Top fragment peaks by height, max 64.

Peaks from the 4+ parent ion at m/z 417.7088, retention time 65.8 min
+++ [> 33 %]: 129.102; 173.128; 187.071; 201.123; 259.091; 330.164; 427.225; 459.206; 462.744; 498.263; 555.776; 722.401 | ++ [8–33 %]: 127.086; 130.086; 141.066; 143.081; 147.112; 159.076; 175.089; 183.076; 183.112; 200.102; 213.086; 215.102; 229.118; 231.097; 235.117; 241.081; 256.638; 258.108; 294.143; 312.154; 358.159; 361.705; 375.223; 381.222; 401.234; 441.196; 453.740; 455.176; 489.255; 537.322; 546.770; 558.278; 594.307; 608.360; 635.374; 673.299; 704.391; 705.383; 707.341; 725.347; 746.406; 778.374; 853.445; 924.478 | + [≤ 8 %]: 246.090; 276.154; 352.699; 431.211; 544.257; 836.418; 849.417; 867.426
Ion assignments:
147.112	y1 +K
381.222	y3 +PH
537.322	y4 +R
608.360	y5 +A
722.401	y6 +N
361.705	y6++
853.445	y7 +M
427.225	y7++
924.478	y8 +A
462.744	y8++
498.263	y9++ +A
555.776	y10++ +D
201.123	b2 +TV
330.164	b3 +E
459.206	b4 +E
558.278	b5 +V
673.299	b6 +D
129.102	y1-H2O
130.086	y1-NH3
705.383	y6-NH3
836.418	y7-NH3
546.770	y10-H2O++
725.347	y13-H2O++
183.112	b2-H2O
312.154	b3-H2O
441.196	b4-H2O
173.128	a2
431.211	a4
143.081	int AA
159.076	int DA-CO
187.071	int DA
215.102	int VD
229.118	int VE
231.097	int EE-CO
235.117	int PH
241.081	int EE-H2O
246.090	int MN
258.108	int DAA
259.091	int EE
358.159	int VEE
Possible peptides: {"TVEEVDAAMNARPHK": "secure"}
Modifications: none
Matched intensity: 80%
Bonds covered: 12 of 14

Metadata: Organism of origin: Homo sapiens. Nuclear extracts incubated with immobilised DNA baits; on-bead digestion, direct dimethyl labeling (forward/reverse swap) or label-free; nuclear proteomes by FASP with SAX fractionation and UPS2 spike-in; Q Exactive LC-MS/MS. Conditions of this sample: strain: K562; treatment: none (nuclear proteome); extract: nuclear extract, FASP digest; method: label-free, UPS2 spike-in. Fragmentation = HCD.